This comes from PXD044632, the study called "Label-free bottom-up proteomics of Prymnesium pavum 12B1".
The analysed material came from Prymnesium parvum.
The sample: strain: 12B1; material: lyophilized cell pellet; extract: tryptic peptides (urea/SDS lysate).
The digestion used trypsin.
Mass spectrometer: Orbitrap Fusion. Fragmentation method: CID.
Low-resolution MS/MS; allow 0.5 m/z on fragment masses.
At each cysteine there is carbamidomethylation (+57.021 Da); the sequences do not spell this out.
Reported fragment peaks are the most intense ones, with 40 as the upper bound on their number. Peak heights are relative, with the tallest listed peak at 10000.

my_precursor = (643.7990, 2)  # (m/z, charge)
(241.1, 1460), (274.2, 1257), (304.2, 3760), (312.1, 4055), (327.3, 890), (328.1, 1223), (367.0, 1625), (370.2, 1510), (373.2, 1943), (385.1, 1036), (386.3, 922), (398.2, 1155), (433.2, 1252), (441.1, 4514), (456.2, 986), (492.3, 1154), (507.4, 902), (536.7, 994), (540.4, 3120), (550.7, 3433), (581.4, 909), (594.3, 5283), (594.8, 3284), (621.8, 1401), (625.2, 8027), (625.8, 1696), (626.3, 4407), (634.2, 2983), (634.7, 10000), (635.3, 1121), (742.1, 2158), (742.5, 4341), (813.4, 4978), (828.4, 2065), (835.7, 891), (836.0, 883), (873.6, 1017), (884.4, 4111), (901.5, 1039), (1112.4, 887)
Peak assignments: {"274.2": "b3", "312.1": "y2", "385.1": "b4-H2O", "441.1": "y3", "456.2": "b5-H2O", "507.4": "y9²⁺", "540.4": "y4", "550.7": "y10²⁺", "634.7": "prec-H2O²⁺", "742.5": "y6", "813.4": "y7", "828.4": "b9-H2O", "884.4": "y8", "1112.4": "b11"}
ID: GESEAATTVEHR [0.99]
PTMs: none; Chemical formula: C51H83N17O22; Calculated mass: 1285.5899 Da; Error: -5.0 ppm; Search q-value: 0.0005; Protein match: RNA helicase (AB1Y20_015762, A0AB34K3W6); Position in protein: 363-374; Order not shown by the fragments: G1-E2